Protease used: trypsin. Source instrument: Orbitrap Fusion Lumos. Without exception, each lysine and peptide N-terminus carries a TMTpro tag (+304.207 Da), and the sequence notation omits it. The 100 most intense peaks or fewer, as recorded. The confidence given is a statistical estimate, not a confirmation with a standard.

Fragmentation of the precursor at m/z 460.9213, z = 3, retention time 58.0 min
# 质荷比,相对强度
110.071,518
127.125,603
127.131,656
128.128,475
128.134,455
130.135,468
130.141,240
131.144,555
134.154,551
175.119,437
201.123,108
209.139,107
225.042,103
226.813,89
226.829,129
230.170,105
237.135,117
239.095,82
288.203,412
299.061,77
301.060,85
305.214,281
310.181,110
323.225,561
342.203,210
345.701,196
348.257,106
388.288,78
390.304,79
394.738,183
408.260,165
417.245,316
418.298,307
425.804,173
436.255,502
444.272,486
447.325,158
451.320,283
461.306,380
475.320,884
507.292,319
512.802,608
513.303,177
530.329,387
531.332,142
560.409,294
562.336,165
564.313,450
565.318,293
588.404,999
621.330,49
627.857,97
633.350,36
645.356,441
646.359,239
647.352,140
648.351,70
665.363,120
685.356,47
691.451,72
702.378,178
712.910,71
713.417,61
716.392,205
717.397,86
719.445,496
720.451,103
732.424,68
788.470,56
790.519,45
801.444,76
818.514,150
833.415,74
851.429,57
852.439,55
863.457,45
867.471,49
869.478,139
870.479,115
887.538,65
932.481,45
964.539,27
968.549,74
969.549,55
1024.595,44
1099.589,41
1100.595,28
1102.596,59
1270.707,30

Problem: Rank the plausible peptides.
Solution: MAGTADIEIR - 99%

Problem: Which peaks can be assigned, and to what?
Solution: 175.12 y1 +R, 288.20 y2 +I, 417.25 y3 +E, 530.33 y4 +I, 645.36 y5 +D, 716.39 y6 +A, 436.26 b1 +M, 507.29 b2 +A, 564.31 b3 +G, 665.36 b4 +T, 851.43 b6 +AD, 647.35 b4-H2O, 833.42 b6-H2O, 408.26 a1, 305.21 tag ion, 127.13 reporter, 127.13 reporter, 128.13 reporter, 128.13 reporter, 130.14 reporter, 130.14 reporter, 131.14 reporter, 134.15 reporter, 531.33 y4 iso1, 565.32 b3 iso1, 646.36 y5 iso1, 648.35 b4-H2O iso1, 717.40 y6 iso1, 852.44 b6 iso1

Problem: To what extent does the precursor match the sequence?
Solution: Calculation gives m/z 460.9207, hence an error of +1.3 ppm.

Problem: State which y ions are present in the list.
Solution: y1, y2, y3, y4, y5 and y6.